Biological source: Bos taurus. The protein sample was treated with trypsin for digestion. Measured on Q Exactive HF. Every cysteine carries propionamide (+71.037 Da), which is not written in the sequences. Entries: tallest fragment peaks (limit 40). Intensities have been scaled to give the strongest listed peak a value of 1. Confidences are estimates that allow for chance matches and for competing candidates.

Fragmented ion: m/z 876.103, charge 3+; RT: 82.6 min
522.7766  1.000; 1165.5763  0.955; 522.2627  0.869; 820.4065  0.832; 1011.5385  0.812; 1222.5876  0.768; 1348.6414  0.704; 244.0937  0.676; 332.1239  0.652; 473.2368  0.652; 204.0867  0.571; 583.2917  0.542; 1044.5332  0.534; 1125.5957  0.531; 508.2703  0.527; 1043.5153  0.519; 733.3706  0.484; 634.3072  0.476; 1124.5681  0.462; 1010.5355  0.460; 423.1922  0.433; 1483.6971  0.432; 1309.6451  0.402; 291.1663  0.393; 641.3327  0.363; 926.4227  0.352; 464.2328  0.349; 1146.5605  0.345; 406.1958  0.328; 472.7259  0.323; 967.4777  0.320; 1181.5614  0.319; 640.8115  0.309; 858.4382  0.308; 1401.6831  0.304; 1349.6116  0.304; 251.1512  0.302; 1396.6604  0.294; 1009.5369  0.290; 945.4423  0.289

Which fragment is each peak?
291.1663: y3 +GSK
406.1958: y4 +D
634.3072: y6 +EV
733.3706: y7 +V
820.4065: y8 +S
967.4777: y9 +F
1165.5763: y11 +PT
583.2917: y11²⁺
1222.5876: y12 +G
1309.6451: y13 +S
1396.6604: y14 +S
1483.6971: y15 +S
251.1512: b2 +LH
473.2368: b8²⁺
1044.5332: b9 +V
522.7766: b9²⁺
464.2328: b8-H2O²⁺
1125.5957: b10-H2O

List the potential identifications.
1) LHDEIHTVVVSSSGPTFSVEVDGSK (0.99)

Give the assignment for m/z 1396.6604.
m/z 1396.6604 represents y14, namely the last 14 residues (SSGPTFSVEVDGSK), charge 1+.

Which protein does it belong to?
Propionyl-CoA carboxylase alpha chain, mitochondrial (PCCA, A0A3Q1LYL5), residues 567 to 591.

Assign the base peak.
The signal at m/z 522.7766 corresponds to b9²⁺, namely the first 9 residues (LHDEIHTVV), charge 2+.